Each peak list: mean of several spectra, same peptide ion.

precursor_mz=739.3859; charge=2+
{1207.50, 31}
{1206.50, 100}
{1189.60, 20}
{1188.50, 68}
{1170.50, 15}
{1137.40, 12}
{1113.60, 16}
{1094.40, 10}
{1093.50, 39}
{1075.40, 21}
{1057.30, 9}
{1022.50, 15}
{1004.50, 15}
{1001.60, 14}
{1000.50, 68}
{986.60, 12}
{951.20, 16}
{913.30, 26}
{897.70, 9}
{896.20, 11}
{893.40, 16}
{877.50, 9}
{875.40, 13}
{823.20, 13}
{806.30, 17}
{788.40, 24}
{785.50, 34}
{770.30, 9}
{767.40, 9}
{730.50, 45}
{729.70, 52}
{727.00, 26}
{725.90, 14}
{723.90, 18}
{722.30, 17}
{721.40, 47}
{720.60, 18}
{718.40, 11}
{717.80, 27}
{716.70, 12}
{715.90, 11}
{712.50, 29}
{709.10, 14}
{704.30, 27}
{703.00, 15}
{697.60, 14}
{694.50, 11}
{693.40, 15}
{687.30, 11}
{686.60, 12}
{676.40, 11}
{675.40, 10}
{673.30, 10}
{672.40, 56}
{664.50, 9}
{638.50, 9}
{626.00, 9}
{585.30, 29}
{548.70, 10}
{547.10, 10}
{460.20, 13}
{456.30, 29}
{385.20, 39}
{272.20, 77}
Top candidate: GSGYLSQLSEALPR
Reliability: secure, 99%
Mods: none; Matched intensity: 59%; Cleavages seen: 9 of 13; Source protein: Armadillo repeat protein involved in nucleocytoplasmic transport Syo2 (syo2, Q9P7W7); Protein positions: 611-624; Species: Schizosaccharomyces pombe; Residues whose order the peaks leave open: G1-Y4, P13-R14
Matched peaks:
- 272.20: y2
- 385.20: y3
- 456.30: y4
- 460.20: b5-H2O
- 547.10: b6-H2O
- 585.30: y5
- 672.40: y6
- 673.30: y6 iso1
- 675.40: b7-H2O
- 693.40: b7
- 767.40: y7-H2O
- 785.50: y7
- 788.40: b8-H2O
- 806.30: b8
- 875.40: b9-H2O
- 893.40: b9
- 913.30: y8
- 1000.50: y9
- 1001.60: y9 iso1
- 1004.50: b10-H2O
- 1022.50: b10
- 1075.40: b11-H2O
- 1093.50: b11
- 1094.40: b11 iso1
- 1113.60: y10
- 1188.50: b12-H2O
- 1189.60: b12-H2O iso1
- 1206.50: b12
- 1207.50: b12 iso1

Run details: The sample was taken from Schizosaccharomyces pombe. These are CID spectra. Low-resolution MS/MS; allow 0.5 m/z on fragment masses.